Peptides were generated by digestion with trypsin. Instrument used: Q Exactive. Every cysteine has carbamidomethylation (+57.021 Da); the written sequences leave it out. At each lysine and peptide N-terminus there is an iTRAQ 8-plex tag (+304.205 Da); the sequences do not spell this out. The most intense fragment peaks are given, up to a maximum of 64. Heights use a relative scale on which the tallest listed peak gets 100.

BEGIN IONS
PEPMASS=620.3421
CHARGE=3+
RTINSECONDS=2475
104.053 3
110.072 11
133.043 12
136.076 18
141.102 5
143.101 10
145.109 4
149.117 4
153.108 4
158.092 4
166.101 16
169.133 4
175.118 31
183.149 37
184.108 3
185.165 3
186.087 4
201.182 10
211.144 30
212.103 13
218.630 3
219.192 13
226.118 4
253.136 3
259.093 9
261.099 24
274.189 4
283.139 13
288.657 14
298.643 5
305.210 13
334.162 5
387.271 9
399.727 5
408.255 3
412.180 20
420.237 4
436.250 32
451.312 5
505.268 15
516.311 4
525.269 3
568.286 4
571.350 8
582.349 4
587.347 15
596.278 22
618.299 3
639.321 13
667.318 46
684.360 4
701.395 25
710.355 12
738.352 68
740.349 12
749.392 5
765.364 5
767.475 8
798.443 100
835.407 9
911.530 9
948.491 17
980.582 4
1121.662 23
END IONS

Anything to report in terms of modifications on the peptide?
Modifications to report: none.

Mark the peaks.
y1 +R = 175.118, y2 +V = 274.189, y3 +I = 387.271, y4 +E = 516.311, y5 +A = 587.347, y6 +N = 701.395, y7 +P = 798.443, y7²⁺ = 399.727, y8 +I = 911.530, y10 +PI = 1121.662, b1 +M = 436.250, b2 +C = 596.278, b3 +A = 667.318, b4 +A = 738.352, b5 +P = 835.407, b6 +I = 948.491, y1-NH3 = 158.092, y6-NH3 = 684.360, a1 = 408.255, a2 = 568.286, a3 = 639.321, a4 = 710.355, internal PI-CO = 183.149, internal PN-CO = 184.108, internal NA = 186.087, internal PI = 211.144, internal PN = 212.103, internal PNA = 283.139, internal PNAE = 412.180, internal PNAEI = 525.269, M immonium = 104.053, C(cam) immonium = 133.043, tag ion = 305.210

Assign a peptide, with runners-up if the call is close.
MCAAPIIPNAEIVR
Estimated confidence: 99%

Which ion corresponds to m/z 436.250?
The peak at m/z 436.250 is b1: the first residue (M), charge 1+.

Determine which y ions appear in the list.
y1, y2, y3, y4, y5, y6, y7, y8 and y10.

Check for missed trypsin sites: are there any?
Missed cleavages: none.

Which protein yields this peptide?
Putative complement factor h (FH, A0A3Q9U4I2), residues 383 to 396.